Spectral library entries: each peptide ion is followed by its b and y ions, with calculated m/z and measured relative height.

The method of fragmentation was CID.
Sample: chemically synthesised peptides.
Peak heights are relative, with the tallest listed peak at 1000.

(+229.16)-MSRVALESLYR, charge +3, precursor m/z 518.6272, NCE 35
608.850 ... 1000 b9++
690.381 ... 750 b10++
508.792 ... 538 b7++
538.298 ... 513 y4
552.308 ... 513 b8++
302.676 ... 312 b3++
667.341 ... 300 y5
175.119 ... 200 y1
553.819 ... 175 y9++
780.425 ... 162 y6
851.462 ... 100 y7
950.531 ... 100 y8
444.270 ... 88 b6++
597.336 ... 88 y10++
338.182 ... 75 y2
387.728 ... 75 b5++
361.211 ... 62 b1
448.243 ... 62 b2
451.266 ... 62 y3
352.210 ... 50 b4++
1216.692 ... 38 b9
475.769 ... 25 y8++
1103.608 ... 25 b8
334.174 ... 12 y5++
390.716 ... 12 y6++
774.449 ... 12 b5

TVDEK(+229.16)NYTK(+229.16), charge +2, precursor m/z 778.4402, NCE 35
620.869 ... 1000 y6++
556.347 ... 200 y5++
678.382 ... 180 y7++
754.430 ... 80 y4
477.323 ... 60 y2
640.387 ... 60 y3
376.276 ... 50 y1
727.916 ... 40 y8++
802.451 ... 40 b5
916.494 ... 40 b6
1079.557 ... 40 b7
1180.605 ... 40 b8
1355.757 ... 20 y7

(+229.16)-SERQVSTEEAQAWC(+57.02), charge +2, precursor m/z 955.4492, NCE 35
737.870 ... 1000 b11++
773.389 ... 790 b12++
866.429 ... 630 b13++
638.323 ... 210 b9++
1545.771 ... 190 b12
673.841 ... 160 b10++
1275.638 ... 150 b9
829.473 ... 140 b5
1146.595 ... 130 b8
1346.675 ... 130 b10
1474.734 ... 130 b11
573.801 ... 90 b8++
365.128 ... 70 y2
730.405 ... 50 b4
764.303 ... 50 y6
916.505 ... 40 b6
1464.654 ... 40 y12
446.245 ... 30 b2
602.346 ... 30 b3
797.352 ... 30 y13++
1017.553 ... 30 b7
436.165 ... 20 y3
564.224 ... 20 y4
1731.850 ... 20 b13
509.280 ... 10 b7++
635.261 ... 10 y5
732.830 ... 10 y12++
893.346 ... 10 y7
1593.696 ... 10 y13

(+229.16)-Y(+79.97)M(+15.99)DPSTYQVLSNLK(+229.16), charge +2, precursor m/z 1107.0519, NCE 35
1478.842 ... 1000 y11
735.262 ... 660 b3
690.435 ... 180 y4
803.519 ... 140 y5
1030.646 ... 100 y7
902.587 ... 90 y6
1523.669 ... 80 b10
376.276 ... 70 y1
1193.709 ... 70 y8
691.398 ... 60 y10++
1294.757 ... 60 y9
473.200 ... 50 b1
489.360 ... 50 y2
603.403 ... 50 y3
1311.517 ... 50 b8
1410.585 ... 50 b9
1837.828 ... 40 b13
1020.395 ... 30 b6
1593.869 ... 30 y12
620.235 ... 20 b2
919.347 ... 20 b5
1724.744 ... 20 b12
1381.789 ... 10 y10
1740.904 ... 10 y13

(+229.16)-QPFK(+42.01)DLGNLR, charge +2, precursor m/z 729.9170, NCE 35
572.352 ... 1000 y5
887.482 ... 830 b5
1101.605 ... 660 y9
358.229 ... 380 b1
687.378 ... 60 y6
772.456 ... 60 b4
551.306 ... 50 y9++
602.350 ... 50 b3
642.861 ... 50 b9++
1000.567 ... 50 b6
1171.631 ... 40 b8
1284.715 ... 40 b9
459.267 ... 30 y4
857.484 ... 30 y7
1057.588 ... 30 b7
1004.552 ... 20 y8
288.203 ... 10 y2
586.319 ... 10 b8++

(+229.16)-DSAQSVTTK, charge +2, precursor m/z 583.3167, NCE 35
535.309 ... 1000 y5
817.425 ... 981 b6
918.473 ... 833 b7
718.357 ... 815 b5
631.325 ... 759 b4
349.208 ... 629 y3
248.160 ... 574 y2
503.266 ... 370 b3
1019.521 ... 259 b8
345.197 ... 185 b1
821.436 ... 167 y8
448.277 ... 130 y4
432.229 ... 111 b2
734.404 ... 93 y7
663.367 ... 74 y6
411.222 ... 56 y8++
367.706 ... 37 y7++

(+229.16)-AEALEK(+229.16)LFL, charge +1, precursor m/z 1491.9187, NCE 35
1213.756 ... 1000 b7
1100.672 ... 900 b6
1360.824 ... 840 b8
1062.676 ... 180 y7
749.512 ... 170 y4
743.414 ... 160 b5
878.555 ... 80 y5
1191.719 ... 70 y8
614.371 ... 60 b4
991.639 ... 60 y6
501.287 ... 40 b3
430.250 ... 20 b2

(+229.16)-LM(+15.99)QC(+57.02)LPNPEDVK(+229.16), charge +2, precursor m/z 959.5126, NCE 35
1027.562 ... 1000 y7
475.344 ... 980 y2
1443.681 ... 660 b10
891.463 ... 520 b5
816.466 ... 510 y5
376.276 ... 280 y1
1102.559 ... 250 b7
590.371 ... 230 y3
1140.646 ... 180 y8
1542.749 ... 180 b11
778.379 ... 160 b4
1328.654 ... 150 b9
714.871 ... 130 y10++
1300.677 ... 110 y9
343.254 ... 100 b1
618.348 ... 70 b3
1428.735 ... 60 y10
1575.771 ... 60 y11
930.509 ... 50 y6
490.290 ... 40 b2
570.827 ... 20 y8++
719.414 ... 20 y4
788.389 ... 10 y11++
988.516 ... 10 b6

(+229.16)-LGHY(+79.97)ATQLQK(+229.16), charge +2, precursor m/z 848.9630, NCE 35
376.276 ... 1000 y1
1354.672 ... 880 y9
617.418 ... 850 y3
1321.650 ... 840 b9
504.334 ... 680 y2
1193.592 ... 630 b8
917.562 ... 610 y6
343.254 ... 570 b1
1160.591 ... 570 y7
537.335 ... 550 b3
1080.508 ... 550 b7
780.364 ... 520 b4
400.276 ... 460 b2
745.477 ... 420 y4
1297.650 ... 390 y8
677.840 ... 280 y9++
952.449 ... 170 b6
649.329 ... 120 y8++
661.329 ... 60 b9++
540.758 ... 50 b7++
851.401 ... 50 b5
476.728 ... 30 b6++
580.799 ... 30 y7++
597.299 ... 30 b8++

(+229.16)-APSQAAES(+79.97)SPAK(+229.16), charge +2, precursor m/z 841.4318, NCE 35
631.398 ... 1000 y4
544.366 ... 710 y3
642.805 ... 580 y10++
376.276 ... 530 y1
798.396 ... 520 y5
884.468 ... 430 b7
684.388 ... 320 b5
755.425 ... 320 b6
301.207 ... 300 b1
1284.603 ... 240 y10
691.332 ... 210 y11++
1381.656 ... 210 y11
613.351 ... 170 b4
1306.588 ... 130 b11
447.313 ... 100 y2
485.292 ... 100 b3
998.476 ... 80 y7
1069.513 ... 80 y8
927.439 ... 70 y6
1138.498 ... 50 b9
464.223 ... 40 y6++
535.260 ... 40 y8++
1235.551 ... 40 b10
398.260 ... 30 b2
499.741 ... 30 y7++
1197.571 ... 20 y9